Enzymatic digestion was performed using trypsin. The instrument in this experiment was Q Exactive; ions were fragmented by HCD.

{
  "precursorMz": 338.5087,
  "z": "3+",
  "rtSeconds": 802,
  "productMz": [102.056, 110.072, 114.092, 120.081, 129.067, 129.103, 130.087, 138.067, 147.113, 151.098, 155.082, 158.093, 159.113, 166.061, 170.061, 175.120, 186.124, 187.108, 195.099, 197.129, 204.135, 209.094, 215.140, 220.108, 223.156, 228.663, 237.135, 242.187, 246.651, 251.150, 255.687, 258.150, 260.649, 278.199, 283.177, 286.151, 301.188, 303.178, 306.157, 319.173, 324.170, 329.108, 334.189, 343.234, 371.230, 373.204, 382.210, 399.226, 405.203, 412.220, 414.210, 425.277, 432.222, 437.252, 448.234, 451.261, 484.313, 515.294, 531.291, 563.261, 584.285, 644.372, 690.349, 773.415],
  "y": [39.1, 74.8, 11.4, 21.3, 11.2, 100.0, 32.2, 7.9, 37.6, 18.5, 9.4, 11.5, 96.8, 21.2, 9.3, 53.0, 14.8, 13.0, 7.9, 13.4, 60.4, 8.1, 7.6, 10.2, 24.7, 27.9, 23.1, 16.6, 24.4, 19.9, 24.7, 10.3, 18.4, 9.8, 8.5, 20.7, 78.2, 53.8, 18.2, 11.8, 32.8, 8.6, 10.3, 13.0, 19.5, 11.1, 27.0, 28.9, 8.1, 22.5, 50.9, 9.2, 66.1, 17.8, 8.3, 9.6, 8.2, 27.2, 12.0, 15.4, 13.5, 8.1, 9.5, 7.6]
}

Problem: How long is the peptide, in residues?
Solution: 9 residues long.

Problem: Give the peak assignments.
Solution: 147.113 (y1 +K), 204.135 (y2 +G), 301.188 (y3 +P), 151.098 (y3++), 690.349 (y6 +IM(ox)E), 414.210 (y7++ +H), 187.108 (b2 +SV), 324.170 (b3 +H), 437.252 (b4 +I), 584.285 (b5 +M(ox)), 129.103 (y1-H2O), 130.087 (y1-NH3), 186.124 (y2-H2O), 283.177 (y3-H2O), 412.220 (y4-H2O), 382.210 (y7-CH4SO++), 405.203 (y7-H2O++), 306.157 (b3-H2O), 159.113 (a2), 102.056 (Imm-E), 110.072 (Imm-H)

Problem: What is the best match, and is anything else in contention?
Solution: SVHIM(ox)EPGK (confidence 99%)